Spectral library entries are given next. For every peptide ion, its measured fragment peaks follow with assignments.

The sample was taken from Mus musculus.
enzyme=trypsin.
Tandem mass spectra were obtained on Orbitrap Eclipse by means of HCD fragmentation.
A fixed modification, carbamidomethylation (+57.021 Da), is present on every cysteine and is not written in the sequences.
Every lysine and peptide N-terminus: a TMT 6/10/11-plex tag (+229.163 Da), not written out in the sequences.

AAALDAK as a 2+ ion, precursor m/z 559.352
110.071	10	?
136.076	4	?
173.149	5	?
175.119	6	?
176.159	5	?
181.574	4	?
186.153	6	?
188.159	8	?
230.170	100	whole tag
248.181	8	?
273.212	7	a1
288.203	7	?
301.207	10	b1
301.244	15	?
329.238	19	?
343.254	4	?
372.244	10	b2
376.276	16	y1
390.201	6	?
400.276	16	?
433.297	27	?
443.281	9	b3
447.312	14	y2
471.313	14	?
503.285	5	?
548.324	9	?
556.365	4	b4
562.339	6	y3
570.381	5	?
647.392	5	?
671.392	13	b5
685.408	12	?
718.430	6	?
742.430	3	b6
760.440	4	?
789.466	11	?
888.535	6	?
959.572	11	?
960.571	14	?
962.581	12	?
Posterior probability: 99%